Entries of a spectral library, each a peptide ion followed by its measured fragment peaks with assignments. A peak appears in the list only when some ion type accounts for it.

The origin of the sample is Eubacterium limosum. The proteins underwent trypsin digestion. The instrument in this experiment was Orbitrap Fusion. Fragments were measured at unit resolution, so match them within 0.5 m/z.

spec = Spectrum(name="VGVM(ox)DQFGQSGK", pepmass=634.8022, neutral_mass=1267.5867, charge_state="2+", peak_list=[(228.15,11,"a_3"),(291.22,9,"y_3"),(403.07,8,"b_4"),(476.28,28,"y_5"),(477.32,10,"y_5 isotope"),(500.20,9,"b_5-H2O"),(507.34,23,"y_9++"),(518.29,13,"b_5"),(556.70,29,"y_10++"),(623.27,27,"y_6"),(626.12,100,"precursor-H2O++"),(628.31,17,"b_6-H2O"),(751.28,18,"y_7"),(793.40,10,"b_7"),(866.32,29,"y_8"),(867.31,17,"y_8 isotope"),(978.46,8,"b_9"),(1013.48,18,"y_9"),(1014.36,8,"y_9 isotope")])
Reliability: confident, 99%

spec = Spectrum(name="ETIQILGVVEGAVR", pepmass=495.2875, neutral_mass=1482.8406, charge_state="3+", peak_list=[(274.15,2,"y_2"),(345.27,2,"y_3"),(402.31,30,"y_4"),(403.23,4,"y_4 isotope"),(472.31,6,"b_4"),(477.19,100,"b_9++"),(531.33,13,"y_5"),(542.08,15,"b_10++"),(755.47,3,"b_7"),(854.52,8,"b_8"),(855.48,5,"b_8 isotope")])
Reliability: confident, 99%